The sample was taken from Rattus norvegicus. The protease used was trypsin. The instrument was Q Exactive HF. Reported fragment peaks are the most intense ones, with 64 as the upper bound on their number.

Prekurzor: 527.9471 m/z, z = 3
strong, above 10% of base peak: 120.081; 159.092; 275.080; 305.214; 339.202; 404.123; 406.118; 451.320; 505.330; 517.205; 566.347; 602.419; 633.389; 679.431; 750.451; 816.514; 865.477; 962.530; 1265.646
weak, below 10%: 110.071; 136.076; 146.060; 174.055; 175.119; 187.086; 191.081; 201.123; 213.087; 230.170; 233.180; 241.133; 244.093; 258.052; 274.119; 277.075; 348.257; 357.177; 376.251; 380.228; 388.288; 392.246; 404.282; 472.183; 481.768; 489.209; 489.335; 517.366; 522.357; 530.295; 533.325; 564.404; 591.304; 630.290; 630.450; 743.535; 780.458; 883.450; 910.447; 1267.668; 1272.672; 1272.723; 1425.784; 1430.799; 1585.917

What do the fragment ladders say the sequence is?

The uncharged mass of the precursor at m/z 527.9471 (3+) is 1580.819 Da.

We read the y series from the C-terminus, starting from water plus a proton (19.018):
y1 451.320: +432.302 = K(+304.21)
y2 566.347: +115.027 = D
y3 679.431: +113.084 = L/I
Remaining mass between the last y ion and MH+: 902.40 = a stretch that the mass alone does not identify

The b series goes from the N-terminus, and its starting value is a proton (1.007):
b2 275.080: +274.073 = possibly C(+57.02) + N
b3 404.123: +129.043 = E
b4 517.205: +113.082 = L/I
b5 630.290: +113.085 = L/I

The complement of y 679.431 lies 273.11 from b 630.290: possibly C(+57.02) + L/I, or S + W

Combined: <gap 274.073>ELL<gap 273.11>LDK[TMTpro]. These steps give only the mass of each gap. L is written for L/I.

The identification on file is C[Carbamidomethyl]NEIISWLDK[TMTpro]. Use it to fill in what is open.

Gap 274.073 -> C[Carbamidomethyl]N (274.074)
Gap 273.11 -> SW (273.111)
Calculated mass 1580.819 Da; observed 1580.819 Da.

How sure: firm
Fragment annotation: 451.320 [y(1)], 566.347 [y(2)], 679.431 [y(3)], 275.080 [b(2)], 404.123 [b(3)], 517.205 [b(4)], 630.290 [b(5)], 258.052 [b(2)-NH3], 489.209 [a(4)], 201.123 [int(IS)], 244.093 [int(NE)], 274.119 [int(SW)], 357.177 [int(NEI)], 159.092 [imm. W], 305.214 [tag ion]